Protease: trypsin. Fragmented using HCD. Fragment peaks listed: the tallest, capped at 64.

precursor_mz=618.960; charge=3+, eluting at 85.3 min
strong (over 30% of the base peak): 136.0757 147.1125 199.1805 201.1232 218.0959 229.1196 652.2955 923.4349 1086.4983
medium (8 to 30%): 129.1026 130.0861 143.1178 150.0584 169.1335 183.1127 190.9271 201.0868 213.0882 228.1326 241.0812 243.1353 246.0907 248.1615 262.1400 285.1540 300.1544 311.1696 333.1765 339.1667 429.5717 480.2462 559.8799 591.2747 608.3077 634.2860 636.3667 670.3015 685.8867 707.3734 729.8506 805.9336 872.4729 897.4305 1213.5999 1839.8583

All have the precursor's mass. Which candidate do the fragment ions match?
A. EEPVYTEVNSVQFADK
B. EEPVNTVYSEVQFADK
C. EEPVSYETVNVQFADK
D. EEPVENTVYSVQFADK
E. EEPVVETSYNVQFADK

Answer: B

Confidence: confident
Peak annotations: {"y1-H2O": 129.10, "y1-NH3": 130.09, "Y immonium": 136.08, "y1": 147.11, "b2-H2O": 241.08, "y2": 262.14, "internal PVN": 311.17, "y3": 333.18, "y4": 480.25, "y5-NH3": 591.27, "y5": 608.31, "b6-H2O": 652.30, "b6": 670.30, "y6": 707.37, "y8": 923.43, "y9": 1086.50}